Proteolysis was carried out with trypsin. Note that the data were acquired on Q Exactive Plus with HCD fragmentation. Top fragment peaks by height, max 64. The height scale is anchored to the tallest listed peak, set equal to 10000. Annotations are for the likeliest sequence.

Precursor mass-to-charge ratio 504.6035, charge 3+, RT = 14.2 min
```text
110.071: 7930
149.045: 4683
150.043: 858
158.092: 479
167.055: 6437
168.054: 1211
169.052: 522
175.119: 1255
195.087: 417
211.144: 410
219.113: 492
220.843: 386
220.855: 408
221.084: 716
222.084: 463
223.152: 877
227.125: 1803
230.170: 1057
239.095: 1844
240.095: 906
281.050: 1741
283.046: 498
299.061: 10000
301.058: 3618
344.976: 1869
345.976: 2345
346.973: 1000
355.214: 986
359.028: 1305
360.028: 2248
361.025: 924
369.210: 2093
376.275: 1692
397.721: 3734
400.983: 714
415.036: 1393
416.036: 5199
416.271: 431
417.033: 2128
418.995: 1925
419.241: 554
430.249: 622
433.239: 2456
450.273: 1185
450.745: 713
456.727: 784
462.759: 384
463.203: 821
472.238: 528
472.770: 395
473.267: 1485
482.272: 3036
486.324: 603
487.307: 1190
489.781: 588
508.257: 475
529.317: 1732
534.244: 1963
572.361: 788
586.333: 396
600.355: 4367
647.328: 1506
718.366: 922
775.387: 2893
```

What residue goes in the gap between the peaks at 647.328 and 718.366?
The difference is 71.038, which corresponds to alanine (A), residue mass 71.037.

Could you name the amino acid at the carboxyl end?
It is arginine (R).

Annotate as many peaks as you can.
m/z 175.119: y1 +R
m/z 463.203: y4 +AGC[Carbamidomethyl]
m/z 534.244: y5 +A
m/z 647.328: y6 +L
m/z 718.366: y7 +A
m/z 775.387: y8 +G
m/z 456.727: y9²⁺ +H
m/z 430.249: b2 +[TMT6plex]-EA
m/z 529.317: b3 +V
m/z 600.355: b4 +A
m/z 369.210: b5²⁺ +H
m/z 397.721: b6²⁺ +G
m/z 433.239: b7²⁺ +A
m/z 489.781: b8²⁺ +L
m/z 158.092: y1-NH3
m/z 572.361: a4
m/z 110.071: imm. H
m/z 230.170: tag ion

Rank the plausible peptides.
[TMT6plex]-EAVAHGALAAGC[Carbamidomethyl]R
Probability: 0.99

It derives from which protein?
3-methyl-2-oxobutanoate dehydrogenase subunit VorB (vorB, A0A6P1ZL90), residues 16 to 28.

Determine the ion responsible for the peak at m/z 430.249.
The peak at m/z 430.249 is b2: the first 2 residues (EA), charge 1+.

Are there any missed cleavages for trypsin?
No, none.

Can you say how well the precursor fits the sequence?
Referenced to the computed m/z of 504.6032, the error is +0.6 ppm.